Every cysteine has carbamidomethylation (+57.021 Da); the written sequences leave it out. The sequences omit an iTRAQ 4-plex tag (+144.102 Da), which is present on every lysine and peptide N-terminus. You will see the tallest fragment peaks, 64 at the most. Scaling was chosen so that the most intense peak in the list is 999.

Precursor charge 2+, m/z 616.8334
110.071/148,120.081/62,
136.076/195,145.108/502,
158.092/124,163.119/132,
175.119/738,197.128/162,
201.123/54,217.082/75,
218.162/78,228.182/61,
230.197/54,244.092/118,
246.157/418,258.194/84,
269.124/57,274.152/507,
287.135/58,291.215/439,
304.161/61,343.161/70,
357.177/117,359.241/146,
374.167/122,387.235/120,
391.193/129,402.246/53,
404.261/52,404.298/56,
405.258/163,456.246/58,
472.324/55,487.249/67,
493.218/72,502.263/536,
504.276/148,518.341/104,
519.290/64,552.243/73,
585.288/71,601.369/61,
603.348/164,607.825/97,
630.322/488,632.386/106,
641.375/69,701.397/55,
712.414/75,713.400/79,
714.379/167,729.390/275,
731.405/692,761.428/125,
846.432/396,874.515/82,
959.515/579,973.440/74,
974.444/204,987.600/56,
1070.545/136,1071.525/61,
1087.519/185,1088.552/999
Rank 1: ELDQVISER, secure
Molecular formula: C49[13C]3H89N14[15N]O19
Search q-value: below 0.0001
Protein: Cilia- and flagella-associated protein 58 (Cfap58, B2RW38)
Protein's organism: Mus musculus
Residues whose order the peaks leave open: none
Assigned peaks:
- 145.108: intact tag
- 158.092: y1-NH3
- 175.119: y1
- 201.123: int. IS
- 217.082: int. SE
- 244.092: int. DQ
- 246.157: a1
- 274.152: b1
- 287.135: y2-NH3
- 304.161: y2
- 343.161: int. DQV
- 357.177: int. LDQ
- 359.241: a2
- 374.167: y3-NH3
- 387.235: b2
- 391.193: y3
- 456.246: int. LDQV
- 487.249: y4-NH3
- 502.263: b3
- 504.276: y4
- 603.348: y5
- 607.825: p-H2O^2+
- 630.322: b4
- 701.397: a5
- 713.400: y6-H2O
- 714.379: y6-NH3
- 729.390: b5
- 731.405: y6
- 846.432: y7
- 959.515: y8

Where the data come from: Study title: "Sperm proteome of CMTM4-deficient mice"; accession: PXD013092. The sample originates from Mus musculus. Sample details: material: sperm; itraq mix: Cmtm4 knockout and wild type. Proteins were subjected to digestion with trypsin. Data acquired on Q Exactive.